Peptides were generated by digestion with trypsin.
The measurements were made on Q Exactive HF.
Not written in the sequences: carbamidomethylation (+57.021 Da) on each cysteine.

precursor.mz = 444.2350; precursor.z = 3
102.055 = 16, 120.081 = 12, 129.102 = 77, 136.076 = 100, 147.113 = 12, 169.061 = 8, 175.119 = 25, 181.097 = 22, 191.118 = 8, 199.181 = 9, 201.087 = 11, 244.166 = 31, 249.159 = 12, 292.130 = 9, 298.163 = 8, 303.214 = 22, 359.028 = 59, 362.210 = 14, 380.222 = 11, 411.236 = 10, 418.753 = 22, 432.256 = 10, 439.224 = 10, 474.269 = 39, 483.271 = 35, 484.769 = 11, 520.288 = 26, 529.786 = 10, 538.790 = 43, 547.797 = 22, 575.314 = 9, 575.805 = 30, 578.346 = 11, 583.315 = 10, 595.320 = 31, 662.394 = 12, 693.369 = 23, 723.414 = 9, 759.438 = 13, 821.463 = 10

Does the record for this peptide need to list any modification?
No.

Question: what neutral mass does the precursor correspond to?
1329.683 Da, calculated as (m/z − 1.00728) × 3.

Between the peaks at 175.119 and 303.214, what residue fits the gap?
The residue mass of lysine (K) is 128.095, which matches the gap of 128.095.

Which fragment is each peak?
y1 +R at 175.119, y2 +K at 303.214, y4 +FQ at 578.346, y5 +D at 693.369, y6 +K at 821.463, y6 2+ at 411.236, y7 2+ +F at 484.769, y8 2+ +A at 520.288, b2 +YQ at 292.130, y9-H2O 2+ at 575.314, y9-NH3 2+ at 575.805, F immonium at 120.081, Y immonium at 136.076

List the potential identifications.
#1 YQAFKDFQKR: firm, 99%

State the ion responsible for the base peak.
The identity of the m/z 136.076 peak is Y immonium: the immonium ion of tyrosine.

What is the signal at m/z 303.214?
m/z 303.214, ion y2, the last 2 residues (KR), charge 1+.